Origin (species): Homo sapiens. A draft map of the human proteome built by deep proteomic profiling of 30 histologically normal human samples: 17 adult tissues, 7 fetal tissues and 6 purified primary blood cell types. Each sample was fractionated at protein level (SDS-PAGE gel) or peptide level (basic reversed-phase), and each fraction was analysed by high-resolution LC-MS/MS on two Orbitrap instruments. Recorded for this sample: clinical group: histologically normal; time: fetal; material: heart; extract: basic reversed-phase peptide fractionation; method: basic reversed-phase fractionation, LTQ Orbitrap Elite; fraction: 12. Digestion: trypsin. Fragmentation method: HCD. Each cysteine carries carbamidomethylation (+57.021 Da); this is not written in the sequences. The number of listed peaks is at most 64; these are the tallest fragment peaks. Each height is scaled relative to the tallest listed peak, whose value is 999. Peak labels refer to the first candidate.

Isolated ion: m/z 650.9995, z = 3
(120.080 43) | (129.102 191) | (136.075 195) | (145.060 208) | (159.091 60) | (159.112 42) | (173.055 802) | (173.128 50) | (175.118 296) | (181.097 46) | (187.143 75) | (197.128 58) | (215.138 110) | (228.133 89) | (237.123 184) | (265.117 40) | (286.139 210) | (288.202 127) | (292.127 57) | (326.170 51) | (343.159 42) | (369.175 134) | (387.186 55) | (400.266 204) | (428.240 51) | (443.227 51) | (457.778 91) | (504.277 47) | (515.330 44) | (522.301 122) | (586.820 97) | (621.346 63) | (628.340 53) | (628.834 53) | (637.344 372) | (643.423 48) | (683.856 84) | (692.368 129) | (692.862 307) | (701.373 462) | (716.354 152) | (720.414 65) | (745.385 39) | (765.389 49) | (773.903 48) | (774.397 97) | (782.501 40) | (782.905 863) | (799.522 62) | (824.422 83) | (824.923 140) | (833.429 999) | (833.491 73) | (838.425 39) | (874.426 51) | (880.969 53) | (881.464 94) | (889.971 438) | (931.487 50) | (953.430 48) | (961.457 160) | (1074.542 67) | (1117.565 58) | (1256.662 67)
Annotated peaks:
175.12,y1
288.20,y2
515.33,y4
643.42,y5
799.52,y6
400.27,y6++
457.78,y7++
522.30,y8++
586.82,y9++
637.34,y10++
701.37,y11++
782.91,y12++
833.43,y13++
889.97,y14++
173.06,b1
286.14,b2
387.19,b3
782.50,y6-NH3
1256.66,y10-NH3
628.34,y10-H2O++
628.83,y10-NH3++
692.37,y11-H2O++
692.86,y11-NH3++
773.90,y12-H2O++
774.40,y12-NH3++
824.42,y13-H2O++
824.92,y13-NH3++
880.97,y14-H2O++
881.46,y14-NH3++
369.18,b3-H2O
145.06,a1
187.14,internal LT-CO
197.13,internal LT-H2O
215.14,internal LT
228.13,internal NL
237.12,internal TY-CO
265.12,internal TY
292.13,internal YQ
136.08,imm(Y)
ID: (carb)-ELTYQTEEDRKNLLR 0.50; or (carb)-ELTYQTEEDRKNILR 0.50
Leucine and isoleucine cannot be told apart here.